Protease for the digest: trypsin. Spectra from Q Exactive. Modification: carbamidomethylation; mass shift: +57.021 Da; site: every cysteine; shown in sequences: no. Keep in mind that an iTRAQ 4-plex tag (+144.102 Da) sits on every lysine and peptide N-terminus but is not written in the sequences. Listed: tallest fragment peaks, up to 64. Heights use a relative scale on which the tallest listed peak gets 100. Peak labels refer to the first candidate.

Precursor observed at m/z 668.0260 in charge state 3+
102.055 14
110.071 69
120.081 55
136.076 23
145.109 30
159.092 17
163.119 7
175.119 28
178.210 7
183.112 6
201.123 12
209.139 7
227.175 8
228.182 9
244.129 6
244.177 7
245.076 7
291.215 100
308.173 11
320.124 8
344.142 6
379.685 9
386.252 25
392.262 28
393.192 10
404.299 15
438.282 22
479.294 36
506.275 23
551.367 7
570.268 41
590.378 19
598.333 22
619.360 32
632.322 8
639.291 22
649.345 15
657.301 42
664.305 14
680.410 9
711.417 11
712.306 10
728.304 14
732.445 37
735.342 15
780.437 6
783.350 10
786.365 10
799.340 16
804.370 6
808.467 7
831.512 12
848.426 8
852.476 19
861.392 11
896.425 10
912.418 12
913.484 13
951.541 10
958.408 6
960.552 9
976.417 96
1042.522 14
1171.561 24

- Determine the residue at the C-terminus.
  It is arginine (R).

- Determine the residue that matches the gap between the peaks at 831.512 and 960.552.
  With a residue mass of 129.043, glutamate (E) matches the gap of 129.040.

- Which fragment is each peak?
  102.055 Imm-E
145.109 intact tag
175.119 y1
386.252 b2
393.192 y3
506.275 y4
598.333 b4
619.360 y5
711.417 b5
732.445 y6
780.437 b6-H2O
831.512 y7
913.484 b7
960.552 y8
1042.522 b8
1171.561 b9

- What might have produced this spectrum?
  * LQPDLSDEEVLLLSMR | 99%

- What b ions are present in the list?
  b2, b4, b5, b7, b8 and b9.

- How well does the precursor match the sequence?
  The calculated m/z comes out at 668.0264, for an error of -0.6 ppm.

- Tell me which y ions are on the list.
  y1, y3, y4, y5, y6, y7 and y8.

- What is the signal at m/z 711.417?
  The peak at m/z 711.417 belongs to b5, i.e. the first 5 residues (LQPDL), charge 1+.